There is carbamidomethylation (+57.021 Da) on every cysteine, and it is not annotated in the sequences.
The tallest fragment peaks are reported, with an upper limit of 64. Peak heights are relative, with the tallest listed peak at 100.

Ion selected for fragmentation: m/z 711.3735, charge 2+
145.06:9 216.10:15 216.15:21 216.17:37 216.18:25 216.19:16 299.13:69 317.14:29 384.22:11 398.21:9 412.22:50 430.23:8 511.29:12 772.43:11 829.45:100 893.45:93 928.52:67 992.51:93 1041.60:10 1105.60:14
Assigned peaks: 893.45 y9, 992.51 y10, 1105.60 y11, 145.06 b2, 216.10 b3, 317.14 b4, 430.23 b5, 772.43 y8-CH4SO, 829.45 y9-CH4SO, 928.52 y10-CH4SO, 1041.60 y11-CH4SO, 299.13 b4-H2O, 412.22 b5-H2O, 511.29 b6-H2O
Match: SGATIVGGM[Oxidation]LSGLSR
Posterior probability: 90%
Modifications: oxidation on M9
Theoretical neutral mass: 1420.7344 Da
Error: -1.4 ppm
Share of listed intensity explained: 83%
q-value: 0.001
Source protein: Undecaprenyl-diphosphatase (uppP, B9L7I2)
Precursor neutral mass: 1420.732 Da

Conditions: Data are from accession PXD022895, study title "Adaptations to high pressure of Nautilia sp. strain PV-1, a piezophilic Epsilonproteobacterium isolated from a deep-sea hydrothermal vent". Organism of origin: Nautilia sp. PV-1. Experimental condition: strain: PV-1; material: cells; genome: NZ_CP026530. The digestion used trypsin. The data come from Q Exactive HF.